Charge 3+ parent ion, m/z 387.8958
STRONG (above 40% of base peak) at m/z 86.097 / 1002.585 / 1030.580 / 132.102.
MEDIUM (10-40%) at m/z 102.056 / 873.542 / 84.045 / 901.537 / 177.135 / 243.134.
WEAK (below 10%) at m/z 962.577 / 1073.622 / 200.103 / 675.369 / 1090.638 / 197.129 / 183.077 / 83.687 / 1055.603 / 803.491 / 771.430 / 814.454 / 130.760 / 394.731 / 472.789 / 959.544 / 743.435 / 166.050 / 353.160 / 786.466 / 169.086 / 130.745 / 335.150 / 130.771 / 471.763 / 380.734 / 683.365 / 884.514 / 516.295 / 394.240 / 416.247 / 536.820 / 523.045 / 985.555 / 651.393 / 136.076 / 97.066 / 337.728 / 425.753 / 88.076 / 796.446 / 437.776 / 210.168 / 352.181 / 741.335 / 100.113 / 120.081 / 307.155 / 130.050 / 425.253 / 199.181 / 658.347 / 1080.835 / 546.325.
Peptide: AQYRRLLEL (prob. 99%)
Mods: none | Error: -0.9 ppm | Backbone bonds with an ion: 6 of 8 | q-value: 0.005
What each peak is: y1 = 132.102, y7 = 962.577, y8 = 1090.638, b2 = 200.103, b5 = 675.369, b6 2+ = 394.731, b7 = 901.537, b8 = 1030.580, y2-H2O = 243.134, y7-H2O 2+ = 472.789, y8-H2O 2+ = 536.820, b2-NH3 = 183.077, b5-NH3 = 658.347, b6-NH3 = 771.430, b7-NH3 = 884.514, a7 = 873.542, a8 = 1002.585, imm. E-H2O = 84.045, imm. L/I = 86.097, imm. E = 102.056, imm. Y = 136.076

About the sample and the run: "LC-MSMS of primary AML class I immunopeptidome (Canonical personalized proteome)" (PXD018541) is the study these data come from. The origin of the sample is Homo sapiens. Conditions of this sample: material: leukemic blasts; clinical group: acute myeloid leukemia; extract: MHC class I peptides. The workflow contained no protease digestion step. Acquisition was done on Q Exactive HF.